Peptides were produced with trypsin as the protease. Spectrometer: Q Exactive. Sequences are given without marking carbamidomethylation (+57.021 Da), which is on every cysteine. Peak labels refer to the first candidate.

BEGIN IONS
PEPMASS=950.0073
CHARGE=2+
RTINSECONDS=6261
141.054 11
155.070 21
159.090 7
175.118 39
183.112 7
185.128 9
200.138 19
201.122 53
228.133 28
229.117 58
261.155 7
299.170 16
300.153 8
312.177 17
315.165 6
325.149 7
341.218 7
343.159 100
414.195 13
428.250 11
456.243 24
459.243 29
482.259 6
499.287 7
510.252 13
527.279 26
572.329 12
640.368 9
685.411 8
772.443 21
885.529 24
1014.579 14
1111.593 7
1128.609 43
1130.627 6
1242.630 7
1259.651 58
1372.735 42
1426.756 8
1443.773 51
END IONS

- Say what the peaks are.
  175.12 y1, 312.18 y2, 459.24 y3, 572.33 y4, 685.41 y5, 772.44 y6, 885.53 y7, 1128.61 y9, 1259.65 y10, 1372.74 y11, 1443.77 y12, 229.12 b2, 343.16 b3, 456.24 b4, 527.28 b5, 640.37 b6, 1111.59 y9-NH3, 1242.63 y10-NH3, 1426.76 y12-NH3, 325.15 b3-H2O, 510.25 b5-NH3, 201.12 a2, 315.17 a3, 428.25 a4, 499.29 a5, 185.13 IA internal, 200.14 LN-CO internal, 228.13 LN internal, 299.17 NIA internal, 341.22 LNI internal

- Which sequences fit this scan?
  DLNIALMNELSLIFHR
ID confidence: 99%

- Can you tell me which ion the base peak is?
  Assignment for m/z 343.159: b3, i.e. the first 3 residues (DLN), charge 1+.

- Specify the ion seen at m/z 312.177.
  Ion y2 is the peak at m/z 312.177: the last 2 residues (HR), charge 1+.

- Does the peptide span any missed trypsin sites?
  None.